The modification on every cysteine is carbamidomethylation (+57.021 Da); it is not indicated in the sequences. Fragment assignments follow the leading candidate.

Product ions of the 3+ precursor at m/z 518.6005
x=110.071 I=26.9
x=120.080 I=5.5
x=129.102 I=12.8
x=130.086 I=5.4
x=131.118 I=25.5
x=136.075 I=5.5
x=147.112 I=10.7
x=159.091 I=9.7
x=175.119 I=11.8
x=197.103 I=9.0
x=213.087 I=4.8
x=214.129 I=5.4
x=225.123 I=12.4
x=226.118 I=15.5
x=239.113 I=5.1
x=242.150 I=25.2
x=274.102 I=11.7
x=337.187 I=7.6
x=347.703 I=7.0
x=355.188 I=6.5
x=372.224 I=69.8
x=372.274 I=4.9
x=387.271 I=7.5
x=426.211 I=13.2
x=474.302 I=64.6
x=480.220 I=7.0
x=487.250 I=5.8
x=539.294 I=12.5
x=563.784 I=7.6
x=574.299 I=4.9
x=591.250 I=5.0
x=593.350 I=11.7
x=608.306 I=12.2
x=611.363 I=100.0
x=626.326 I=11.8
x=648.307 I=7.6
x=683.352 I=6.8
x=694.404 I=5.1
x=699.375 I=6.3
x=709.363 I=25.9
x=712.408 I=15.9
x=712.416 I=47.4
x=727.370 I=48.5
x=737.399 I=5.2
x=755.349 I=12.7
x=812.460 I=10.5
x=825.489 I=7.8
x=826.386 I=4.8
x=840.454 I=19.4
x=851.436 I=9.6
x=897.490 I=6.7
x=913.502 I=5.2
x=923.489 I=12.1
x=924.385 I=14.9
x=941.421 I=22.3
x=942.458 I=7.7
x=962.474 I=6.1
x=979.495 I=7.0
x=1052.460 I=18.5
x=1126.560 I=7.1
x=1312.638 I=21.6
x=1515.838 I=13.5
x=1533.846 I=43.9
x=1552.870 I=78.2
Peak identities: imm(H) = 110.071; imm(F) = 120.080; y1-H2O+ = 129.102; y1-NH3+ = 130.086; y1+ = 147.112; imm(W) = 159.091; b2-NH3+ = 225.123; b2+ = 242.150; y3+ = 372.224; internal NHLD = 480.220; y4+ = 487.250; y9++ = 563.784; y10-NH3++ = 648.307; y6+ = 737.399; y7+ = 851.436; y8-NH3+ = 962.474; y8+ = 979.495; y9+ = 1126.560; y10+ = 1312.638
Best hit: LQWFQNHLDPQK
Posterior probability: 99%
Modified residues: none; Formula: C72H104N20O19; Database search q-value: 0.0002

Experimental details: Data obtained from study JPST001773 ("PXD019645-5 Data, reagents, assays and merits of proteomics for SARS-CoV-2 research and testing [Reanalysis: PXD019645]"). enzyme=trypsin. Acquired on Orbitrap Fusion Lumos.